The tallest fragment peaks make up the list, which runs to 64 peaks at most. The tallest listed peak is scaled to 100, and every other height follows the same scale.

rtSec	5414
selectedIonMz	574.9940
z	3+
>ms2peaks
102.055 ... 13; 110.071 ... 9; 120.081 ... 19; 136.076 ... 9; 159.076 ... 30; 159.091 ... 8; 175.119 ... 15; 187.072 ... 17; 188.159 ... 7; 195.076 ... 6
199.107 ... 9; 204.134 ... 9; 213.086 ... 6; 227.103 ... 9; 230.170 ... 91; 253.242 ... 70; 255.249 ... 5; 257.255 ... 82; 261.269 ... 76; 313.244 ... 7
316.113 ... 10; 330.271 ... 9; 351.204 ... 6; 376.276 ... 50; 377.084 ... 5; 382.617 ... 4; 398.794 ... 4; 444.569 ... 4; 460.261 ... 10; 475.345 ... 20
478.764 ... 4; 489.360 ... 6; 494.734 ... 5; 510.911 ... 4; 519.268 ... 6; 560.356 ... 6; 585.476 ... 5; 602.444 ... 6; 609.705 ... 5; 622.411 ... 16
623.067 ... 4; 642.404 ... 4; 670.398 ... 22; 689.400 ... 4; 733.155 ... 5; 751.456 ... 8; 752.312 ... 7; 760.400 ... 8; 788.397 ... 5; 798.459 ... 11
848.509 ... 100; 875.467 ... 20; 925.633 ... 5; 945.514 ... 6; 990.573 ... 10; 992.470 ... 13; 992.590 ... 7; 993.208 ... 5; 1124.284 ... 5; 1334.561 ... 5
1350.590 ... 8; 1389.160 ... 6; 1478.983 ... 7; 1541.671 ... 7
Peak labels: 376.276 = y1, 475.345 = y2, 622.411 = y3, 751.456 = y4, 848.509 = y5, 187.072 = b2, 316.113 = b3, 875.467 = b6, 159.076 = a2, 689.400 = int(ETTK[+229.1629]), 102.055 = imm E, 120.081 = imm F, 230.170 = tag ion
What it could be:
* DAETTK[+229.1629]PEFVK[+229.1629], almost certain
Modifications: a TMT 6/10/11-plex tag on K6 and a TMT 6/10/11-plex tag on K11; Chemical formula: C72[13C]8H129N15[15N]2O24; Mass error: -0.2 ppm; Matched intensity: 41%; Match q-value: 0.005; Observed mass: 1721.960 Da; Residues whose order the peaks leave open: D1-A2, T4-K6

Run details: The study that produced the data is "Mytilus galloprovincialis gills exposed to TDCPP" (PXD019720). Material from Mytilus galloprovincialis was analysed. Sample details: run type: fraction series; material: gills; mixed conditions: control, solvent control (acetone) and TDCPP 10 µg/L at 7 and 28 days; extract: high pH reversed-phase peptide fraction; fraction: fraction 3. Digestion protease: trypsin. The experiment used LTQ Orbitrap Elite as its mass spectrometer.